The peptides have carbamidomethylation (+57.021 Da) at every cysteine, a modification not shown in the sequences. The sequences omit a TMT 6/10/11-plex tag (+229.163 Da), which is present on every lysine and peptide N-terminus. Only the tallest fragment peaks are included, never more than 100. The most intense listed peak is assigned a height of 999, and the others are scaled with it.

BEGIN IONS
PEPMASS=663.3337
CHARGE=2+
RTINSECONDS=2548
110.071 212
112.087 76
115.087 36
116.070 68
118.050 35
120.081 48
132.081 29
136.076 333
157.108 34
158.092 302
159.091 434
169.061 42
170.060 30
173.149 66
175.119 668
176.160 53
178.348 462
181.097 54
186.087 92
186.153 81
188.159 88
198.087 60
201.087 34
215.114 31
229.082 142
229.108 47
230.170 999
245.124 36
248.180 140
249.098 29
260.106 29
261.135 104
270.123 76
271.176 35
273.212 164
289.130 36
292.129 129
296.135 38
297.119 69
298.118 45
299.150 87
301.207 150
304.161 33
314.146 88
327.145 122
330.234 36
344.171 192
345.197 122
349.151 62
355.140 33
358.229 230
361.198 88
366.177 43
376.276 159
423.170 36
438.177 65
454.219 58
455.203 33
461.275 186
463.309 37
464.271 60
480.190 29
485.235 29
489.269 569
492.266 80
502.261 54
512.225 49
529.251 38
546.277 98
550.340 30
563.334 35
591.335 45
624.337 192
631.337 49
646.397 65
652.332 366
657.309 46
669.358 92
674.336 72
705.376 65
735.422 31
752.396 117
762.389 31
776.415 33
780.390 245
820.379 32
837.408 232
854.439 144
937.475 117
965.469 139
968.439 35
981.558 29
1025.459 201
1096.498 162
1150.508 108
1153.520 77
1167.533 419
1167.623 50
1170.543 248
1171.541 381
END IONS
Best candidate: AGMYQGQWR
Estimated confidence: 0.99
Formula: C56[13C]4H89N16[15N]O15S
Intensity explained: 54%
Measured neutral mass: 1324.653 Da
Order not shown by the fragments: none
Peak identities: tag ion at 230.170, y1 at 175.119, b3 at 489.269, W immonium at 159.091, b4 at 652.332, Y immonium at 136.076, y1-NH3 at 158.092, b5 at 780.390, b6 at 837.408, b2 at 358.229, y8 at 1025.459, a4 at 624.337, y2-NH3 at 344.171, a3 at 461.275, a1 at 273.212, b1 at 301.207, b7 at 965.469, a5 at 752.396, a7 at 937.475, y4 at 546.277, int QGQ at 314.146, y2 at 361.198, R-NH3 immonium at 112.087, y5 at 674.336, int YQG at 349.151, y5-NH3 at 657.309, y4-NH3 at 529.251, a2 at 330.234, int MYQ at 423.170, y7 at 968.439, y1-H2O at 157.108, b6-NH3 at 820.379, int GMYQ at 480.190

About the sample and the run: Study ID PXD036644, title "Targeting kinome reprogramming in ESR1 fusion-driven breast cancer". Species in the dataset: Homo sapiens and Mus musculus. Sample conditions: material: patient-derived xenograft tumor; clinical group: ER-positive breast cancer; fraction: 04. Enzymatic digestion was performed using trypsin. Instrument: LTQ Orbitrap (fragmentation by HCD).